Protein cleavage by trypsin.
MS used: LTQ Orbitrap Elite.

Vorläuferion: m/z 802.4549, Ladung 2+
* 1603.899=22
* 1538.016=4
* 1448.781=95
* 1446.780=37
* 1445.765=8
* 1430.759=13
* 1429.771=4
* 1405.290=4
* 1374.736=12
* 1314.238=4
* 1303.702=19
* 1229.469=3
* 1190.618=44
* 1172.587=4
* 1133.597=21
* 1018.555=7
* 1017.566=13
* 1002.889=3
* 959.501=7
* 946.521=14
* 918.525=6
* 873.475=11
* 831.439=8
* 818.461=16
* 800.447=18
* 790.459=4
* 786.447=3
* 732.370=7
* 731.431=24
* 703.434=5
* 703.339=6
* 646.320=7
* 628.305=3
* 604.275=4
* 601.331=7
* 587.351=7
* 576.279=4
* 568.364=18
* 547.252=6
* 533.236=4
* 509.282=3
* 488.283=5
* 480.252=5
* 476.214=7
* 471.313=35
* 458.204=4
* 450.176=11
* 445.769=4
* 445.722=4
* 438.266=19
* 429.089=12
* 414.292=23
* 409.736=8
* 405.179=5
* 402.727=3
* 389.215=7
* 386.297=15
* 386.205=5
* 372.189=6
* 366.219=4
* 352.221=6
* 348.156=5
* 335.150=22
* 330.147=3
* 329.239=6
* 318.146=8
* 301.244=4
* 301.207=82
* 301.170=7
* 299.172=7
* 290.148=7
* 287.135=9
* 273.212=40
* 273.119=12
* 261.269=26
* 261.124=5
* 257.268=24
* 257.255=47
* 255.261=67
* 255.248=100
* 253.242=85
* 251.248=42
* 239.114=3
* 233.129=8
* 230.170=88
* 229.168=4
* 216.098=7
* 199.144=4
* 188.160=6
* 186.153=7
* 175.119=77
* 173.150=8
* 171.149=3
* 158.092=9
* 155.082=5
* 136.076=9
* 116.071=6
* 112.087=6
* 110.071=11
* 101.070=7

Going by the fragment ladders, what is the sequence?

Neutral mass 1602.895 Da (precursor m/z 802.4549, 2+).

For the y series, read from the C-terminus and start from water plus a proton (19.018):
y1 175.119: +156.101 = R
y2 290.148: +115.029 = D
y3 389.215: +99.067 = V
y4 488.283: +99.068 = V
y5 587.351: +99.068 = V
y7 786.447: +199.096 = a gap that fits A + Q (order open)
y8 873.475: +87.028 = S
y10 1133.597: +260.122 = a gap that fits L/I + M(+15.99), or P + Y (order open)
y11 1190.618: +57.021 = G
y12 1303.702: +113.084 = L/I
MH+ exceeds the last y ion by 300.20, corresponding to A with the terminal +229.16

b ions in order from the N-terminus, measured from a proton (1.007):
b1 301.207: +300.200 = A with the terminal +229.16
b2 414.292: +113.085 = L/I
b3 471.313: +57.021 = G
b4 568.364: +97.051 = P
b5 731.431: +163.067 = Y
b6 818.461: +87.030 = S
b7 946.521: +128.060 = Q
b8 1017.566: +71.045 = A

The matching sequence is [TMT6plex]-AIGPYSQAVVVDR, which has a calculated mass of 1602.893 Da. The masses do not tell L from I, so that choice is not read from the ladders.

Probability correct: 99%
Peak identities: 230.17: tag ion; 301.21: b1; 175.12: y1; 1190.62: y11; 273.21: a1; 471.31: b3; 731.43: b5; 414.29: b2; 1603.90: precursor; 1133.60: y10; 1303.70: y12; 568.36: b4; 800.45: b6-18; 818.46: b6; 386.30: a2; 946.52: b7; 1017.57: b8; 273.12: y2-17; 873.48: y8; 287.14: internal SQA; 158.09: y1-17; 136.08: Imm-Y; 318.15: internal GPY; 587.35: y5; 101.07: Imm-Q; 290.15: y2; 646.32: internal PYSQAV; 389.22: y3; 476.21: internal PYSQ; 299.17: internal QAV; 372.19: y3-17; 918.53: a7; 112.09: Imm-R-17; 547.25: internal PYSQA; 488.28: y4; 703.43: a5; 386.21: internal SQAV; 348.16: internal PYS; 405.18: internal GPYS; 330.15: internal PYS-18; 786.45: y7